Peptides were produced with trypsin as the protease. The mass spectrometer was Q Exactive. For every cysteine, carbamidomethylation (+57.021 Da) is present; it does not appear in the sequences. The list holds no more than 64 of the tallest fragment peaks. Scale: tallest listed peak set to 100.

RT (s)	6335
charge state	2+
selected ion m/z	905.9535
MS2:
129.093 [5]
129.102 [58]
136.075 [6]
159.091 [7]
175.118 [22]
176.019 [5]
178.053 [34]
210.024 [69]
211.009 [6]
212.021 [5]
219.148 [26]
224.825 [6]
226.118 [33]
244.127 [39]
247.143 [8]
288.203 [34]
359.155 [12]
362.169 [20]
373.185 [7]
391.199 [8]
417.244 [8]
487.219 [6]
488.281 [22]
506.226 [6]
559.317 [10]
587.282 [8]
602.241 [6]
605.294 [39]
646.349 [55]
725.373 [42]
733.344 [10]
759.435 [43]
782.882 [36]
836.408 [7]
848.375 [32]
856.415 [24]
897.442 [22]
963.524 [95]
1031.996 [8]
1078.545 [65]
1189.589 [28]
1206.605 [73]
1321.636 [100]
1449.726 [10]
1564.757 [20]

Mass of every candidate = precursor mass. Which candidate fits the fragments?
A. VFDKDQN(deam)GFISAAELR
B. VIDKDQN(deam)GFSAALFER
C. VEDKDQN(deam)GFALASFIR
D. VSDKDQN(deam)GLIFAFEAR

Pick A, VFDKDQN(deam)GFISAAELR.

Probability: 99%
Matched peaks:
y1: 175.118
a2: 219.148
int(DK): 244.127
b2: 247.143
y2: 288.203
int(DKD): 359.155
b3: 362.169
int(FDK): 391.199
y3: 417.244
y4: 488.281
int(FDKD): 506.226
y5: 559.317
b5-H2O: 587.282
b5: 605.294
y6: 646.349
y13^2: 725.373
b6: 733.344
y7: 759.435
y14^2: 782.882
b7: 848.375
y15^2: 856.415
precursor-NH3^2: 897.442
y9: 963.524
y10: 1078.545
y11-NH3: 1189.589
y11: 1206.605
y12: 1321.636
y13: 1449.726
y14: 1564.757